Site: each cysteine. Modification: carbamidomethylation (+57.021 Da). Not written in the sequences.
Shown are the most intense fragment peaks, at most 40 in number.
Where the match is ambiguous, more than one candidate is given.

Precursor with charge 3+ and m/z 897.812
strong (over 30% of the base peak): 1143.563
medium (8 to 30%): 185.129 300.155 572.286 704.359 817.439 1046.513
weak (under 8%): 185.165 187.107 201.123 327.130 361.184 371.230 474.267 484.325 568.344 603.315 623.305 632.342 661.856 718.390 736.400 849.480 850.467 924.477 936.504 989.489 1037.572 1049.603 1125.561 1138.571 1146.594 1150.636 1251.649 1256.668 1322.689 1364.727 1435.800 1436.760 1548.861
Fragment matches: 185.129 -> b2+, 201.123 -> int(VT), 300.155 -> b3+, 327.130 -> int(PGGD), 361.184 -> y3+, 474.267 -> y4+, 572.286 -> y11++, 603.315 -> y5+, 661.856 -> b12++, 704.359 -> y6+, 718.390 -> b13++, 817.439 -> y7+, 989.489 -> y9+, 1046.513 -> y10+, 1125.561 -> y11-H2O+, 1143.563 -> y11+, 1322.689 -> b12+, 1435.800 -> b13+, 1548.861 -> b14+
Peptide: AIDVTSLKHDLELLPGGDLTEIGER, secure
Modifications: none
Formula: C117H195N31O41
Backbone bonds with an ion: 12 of 24
Order not shown by the fragments: A1-I2, V4-E12, G17-D18, G23-R25

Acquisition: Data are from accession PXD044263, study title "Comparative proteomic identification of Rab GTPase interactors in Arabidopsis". Taxon: Arabidopsis thaliana. Protein cleavage by trypsin. Instrument | Q Exactive.